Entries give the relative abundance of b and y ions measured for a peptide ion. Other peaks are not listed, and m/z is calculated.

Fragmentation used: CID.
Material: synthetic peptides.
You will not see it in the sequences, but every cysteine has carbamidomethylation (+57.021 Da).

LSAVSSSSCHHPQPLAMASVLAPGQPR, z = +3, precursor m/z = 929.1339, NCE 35
272.172:2 [y2+]|371.229:1 [b4+]
457.252:3 [y4+]|458.261:2 [b5+]
554.305:83 [y5+]|625.342:65 [y6+]
689.812:38 [b13++]|704.392:5 [y14++]
719.357:1 [b8+]|738.426:78 [y7+]
794.880:27 [b15++]|816.948:10 [y16++]
830.399:49 [b16++]|837.494:22 [y8+]
879.388:3 [b9+]|885.478:10 [y17++]
895.919:41 [b17++]|924.526:13 [y9+]
931.438:2 [b18++]|954.007:3 [y18++]
974.954:23 [b19++]|995.563:21 [y10+]
1016.447:36 [b10+]|1024.488:41 [b20++]
1034.022:5 [y19++]|1077.538:13 [y20++]
1081.030:83 [b21++]|1116.549:100 [b22++]
1121.054:15 [y21++]|1126.604:21 [y11+]
1153.505:25 [b11+]|1165.075:22 [b23++]
1193.586:2 [b24++]|1197.641:16 [y12+]
1208.086:58 [y23++]|1257.615:16 [b25++]
1293.139:4 [y25++]|1310.725:2 [y13+]
1378.617:11 [b13+]|1407.778:20 [y14+]
1632.889:3 [y16+]

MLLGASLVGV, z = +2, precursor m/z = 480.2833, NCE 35
175.108:28 [y2+]|245.132:8 [b2+]
274.176:49 [y3+]|358.216:14 [b3+]
387.260:15 [y4+]|415.237:5 [b4+]
474.292:68 [y5+]|486.274:83 [b5+]
545.329:5 [y6+]|573.307:20 [b6+]
602.351:14 [y7+]|686.391:17 [b7+]
715.435:5 [y8+]|785.459:100 [b8+]
842.480:17 [b9+]

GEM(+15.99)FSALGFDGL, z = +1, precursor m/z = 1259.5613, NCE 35
481.175:3 [b4+]|568.207:6 [b5+]
621.324:45 [y6+]|639.244:14 [b6+]
692.361:15 [y7+]|752.328:79 [b7+]
779.393:13 [y8+]|809.350:32 [b8+]
926.462:9 [y9+]|956.418:100 [b9+]
1071.445:77 [b10+]|1073.497:12 [y10+]
1128.467:25 [b11+]

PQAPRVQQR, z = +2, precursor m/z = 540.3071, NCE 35
175.119:40 [y1+]|226.119:95 [b2+]
297.156:56 [b3+]|303.178:14 [y2+]
325.193:5 [b6++]|343.706:3 [y5++]
389.222:5 [b7++]|392.233:37 [y6++]
394.208:5 [b4+]|427.751:54 [y7++]
431.236:26 [y3+]|453.251:14 [b8++]
491.781:35 [y8++]|530.305:100 [y4+]
550.310:18 [b5+]|649.378:8 [b6+]
686.406:3 [y5+]|777.437:32 [b7+]
783.458:9 [y6+]|854.495:8 [y7+]
905.495:79 [b8+]

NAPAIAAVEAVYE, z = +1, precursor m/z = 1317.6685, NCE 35
467.261:1 [b5+]|609.336:3 [b7+]
610.272:2 [y5+]|708.404:11 [b8+]
709.340:3 [y6+]|837.446:11 [b9+]
908.484:36 [b10+]|1007.552:100 [b11+]
1132.589:5 [y11+]|1170.615:48 [b12+]

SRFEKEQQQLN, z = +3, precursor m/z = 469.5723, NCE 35
133.061:1 [y1+]|246.145:2 [y2+]
374.203:1 [y3+]|453.227:4 [b7++]
517.257:3 [b8++]|581.286:13 [b9++]
582.288:9 [y9++]|630.321:5 [y5+]
637.828:100 [b10++]

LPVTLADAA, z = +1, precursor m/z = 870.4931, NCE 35
310.213:4 [b3+]|411.260:13 [b4+]
460.240:2 [y5+]|524.344:22 [b5+]
561.288:18 [y6+]|595.381:34 [b6+]
660.356:2 [y7+]|710.408:93 [b7+]
757.409:11 [y8+]|781.445:100 [b8+]

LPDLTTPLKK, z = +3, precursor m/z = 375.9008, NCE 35
147.113:2 [y1+]|211.144:3 [b2+]
243.176:16 [y4++]|275.208:1 [y2+]
293.700:3 [y5++]|326.171:4 [b3+]
388.292:1 [y3+]|400.766:4 [y7++]
458.279:25 [y8++]|485.345:21 [y4+]
506.806:100 [y9++]|540.303:2 [b5+]
586.392:2 [y5+]|641.350:2 [b6+]
687.440:1 [y6+]|800.524:1 [y7+]

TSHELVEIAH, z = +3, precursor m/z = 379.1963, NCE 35
156.077:9 [y1+]|227.114:13 [y2+]
228.098:1 [b4++]|235.124:5 [y4++]
284.640:24 [b5++]|326.146:4 [b3+]
334.174:49 [b6++]|340.198:33 [y3+]
341.200:8 [y6++]|398.695:12 [b7++]
455.188:4 [b4+]|469.241:100 [y4+]
474.251:3 [y8++]|517.767:9 [y9++]
568.273:40 [b5+]|667.341:13 [b6+]
796.384:3 [b7+]

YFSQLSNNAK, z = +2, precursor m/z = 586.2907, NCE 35
218.150:2 [y2+]|311.139:36 [b2+]
332.193:3 [y3+]|387.709:2 [y7++]
398.171:8 [b3+]|431.225:10 [y8++]
446.236:14 [y4+]|504.759:6 [y9++]
526.230:10 [b4+]|533.268:54 [y5+]
639.314:19 [b5+]|646.352:28 [y6+]
726.346:3 [b6+]|774.410:13 [y7+]
840.389:1 [b7+]|861.442:100 [y8+]
954.432:2 [b8+]|1008.511:5 [y9+]
1025.469:5 [b9+]

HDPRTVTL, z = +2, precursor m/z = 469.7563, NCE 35
233.150:3 [y2+]|253.093:61 [b2+]
253.627:7 [b4++]|353.685:5 [b6++]
404.209:12 [b7++]|686.420:100 [y6+]
706.363:2 [b6+]|801.446:9 [y7+]